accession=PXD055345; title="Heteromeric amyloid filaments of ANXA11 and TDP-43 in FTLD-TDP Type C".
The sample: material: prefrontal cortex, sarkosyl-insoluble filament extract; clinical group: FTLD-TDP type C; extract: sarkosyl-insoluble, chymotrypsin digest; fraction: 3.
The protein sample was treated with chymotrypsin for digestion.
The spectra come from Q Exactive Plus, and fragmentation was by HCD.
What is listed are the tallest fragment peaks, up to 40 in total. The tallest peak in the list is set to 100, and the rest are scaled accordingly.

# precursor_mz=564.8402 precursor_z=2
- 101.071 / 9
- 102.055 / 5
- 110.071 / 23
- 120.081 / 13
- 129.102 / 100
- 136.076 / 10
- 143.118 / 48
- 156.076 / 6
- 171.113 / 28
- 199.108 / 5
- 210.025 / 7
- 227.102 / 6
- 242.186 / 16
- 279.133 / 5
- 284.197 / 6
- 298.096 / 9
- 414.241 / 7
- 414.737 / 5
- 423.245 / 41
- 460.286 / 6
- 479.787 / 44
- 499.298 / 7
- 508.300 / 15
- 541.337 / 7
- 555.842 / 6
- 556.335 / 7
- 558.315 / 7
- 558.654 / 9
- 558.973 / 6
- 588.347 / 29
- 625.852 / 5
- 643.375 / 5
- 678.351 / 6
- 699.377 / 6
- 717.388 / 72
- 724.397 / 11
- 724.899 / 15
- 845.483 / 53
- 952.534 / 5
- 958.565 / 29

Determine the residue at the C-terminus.
Leucine or isoleucine [L/I].

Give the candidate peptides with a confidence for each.
GILKEQRATL
Chance of being right: 99%
Not ruled out: nothing close

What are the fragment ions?
101.071 [imm. Q], 102.055 [imm. E], 143.118 [a2], 171.113 [b2], 242.186 [LK internal], 284.197 [b3], 414.241 [y7-H2O++], 423.245 [y7++], 460.286 [y4], 479.787 [y8++], 541.337 [b5], 588.347 [y5], 699.377 [y6-H2O], 717.388 [y6], 845.483 [y7], 958.565 [y8]

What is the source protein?
UAP56-interacting factor (FYTTD1, Q96QD9), residues 296 to 305.

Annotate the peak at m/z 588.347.
For m/z 588.347, the assignment is y5: the last 5 residues (QRATL), charge 1+.